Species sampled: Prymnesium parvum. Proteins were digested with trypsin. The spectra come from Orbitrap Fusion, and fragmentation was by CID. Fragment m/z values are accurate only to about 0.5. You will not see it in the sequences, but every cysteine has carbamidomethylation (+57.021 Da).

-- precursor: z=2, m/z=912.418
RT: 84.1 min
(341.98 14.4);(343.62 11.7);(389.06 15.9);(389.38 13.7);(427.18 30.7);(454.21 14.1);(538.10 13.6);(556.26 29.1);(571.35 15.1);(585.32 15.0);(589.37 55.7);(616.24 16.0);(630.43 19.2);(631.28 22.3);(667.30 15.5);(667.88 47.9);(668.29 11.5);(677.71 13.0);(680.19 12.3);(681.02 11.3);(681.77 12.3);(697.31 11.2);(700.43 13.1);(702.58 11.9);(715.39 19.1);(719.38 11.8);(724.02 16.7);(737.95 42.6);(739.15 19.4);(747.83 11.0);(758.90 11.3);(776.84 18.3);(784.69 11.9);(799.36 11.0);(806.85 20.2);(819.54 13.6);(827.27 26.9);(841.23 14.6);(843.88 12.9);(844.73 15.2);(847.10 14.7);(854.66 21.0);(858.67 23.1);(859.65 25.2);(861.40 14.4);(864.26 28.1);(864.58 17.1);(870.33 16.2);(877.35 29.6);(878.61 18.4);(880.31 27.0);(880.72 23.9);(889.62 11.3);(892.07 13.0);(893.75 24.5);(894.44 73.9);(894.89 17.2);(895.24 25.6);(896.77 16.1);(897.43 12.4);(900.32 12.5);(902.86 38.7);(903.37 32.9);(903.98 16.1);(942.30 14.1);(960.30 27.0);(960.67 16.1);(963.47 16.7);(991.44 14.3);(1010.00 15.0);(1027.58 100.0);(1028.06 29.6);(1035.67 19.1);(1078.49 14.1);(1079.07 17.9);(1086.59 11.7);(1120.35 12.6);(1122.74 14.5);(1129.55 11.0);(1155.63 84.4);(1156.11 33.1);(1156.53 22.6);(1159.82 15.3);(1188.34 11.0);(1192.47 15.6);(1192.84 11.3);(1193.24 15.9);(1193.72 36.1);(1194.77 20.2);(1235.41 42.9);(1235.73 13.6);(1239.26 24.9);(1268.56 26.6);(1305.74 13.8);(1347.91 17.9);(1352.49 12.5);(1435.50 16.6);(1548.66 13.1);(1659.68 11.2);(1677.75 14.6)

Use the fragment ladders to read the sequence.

Converting the precursor at m/z 912.418 (2+) to neutral mass gives 1822.821 Da.

y ladder, read from the C-terminal end, beginning with water plus a proton (19.018):
y? 389.06: +370.04 = an open gap
y? 589.37: +200.31 = a mass that would fit A + E, or L/I + S, or T + V
y? 864.26: +274.89 = a mass that would fit C(+57.02) + D, or F + K/Q, or K/Q + M(+15.99)
y? 1027.58: +163.32 = Y
y? 1155.63: +128.05 = K/Q
y? 1268.56: +112.93 = L/I
Mass difference, last y ion to MH+: 555.27 = an open gap

b ions: N-terminus first, starting mass one proton (1.007):
b? 427.18: +426.17 = an open gap
b? 556.26: +129.08 = E
b? 960.30: +404.04 = an open gap
b? 1120.35: +160.05 = C(+57.02)
b? 1235.41: +115.06 = D
b? 1435.50: +200.09 = a mass that would fit A + E, or L/I + S, or T + V
b? 1548.66: +113.16 = L/I
b? 1677.75: +129.09 = E
Subtracting water and the last b ion from MH+: 128.07 = K/Q

The steps fix <gap 426.17>EL(K/Q)YCD<gap 200.09>LE(K/Q), where a mass stands for residues that they leave open. L = Leu or Ile.

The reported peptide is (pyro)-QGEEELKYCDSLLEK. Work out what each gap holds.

- (pyro)-QGEE: calculated 426.139, observed 426.17
- SL: calculated 200.116, observed 200.09
Whole peptide: calculated 1822.829 Da, measured 1822.821.

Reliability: near certain, 99%
Fragment matches: 389.06 -> y_3, 427.18 -> b_4, 538.10 -> b_5-H2O, 556.26 -> b_5, 571.35 -> y_5-H2O, 589.37 -> y_5, 864.26 -> y_7, 903.37 -> precursor-H2O++, 960.30 -> b_8, 1027.58 -> y_8, 1120.35 -> b_9, 1155.63 -> y_9, 1235.41 -> b_10, 1268.56 -> y_10, 1435.50 -> b_12, 1548.66 -> b_13, 1659.68 -> b_14-H2O, 1677.75 -> b_14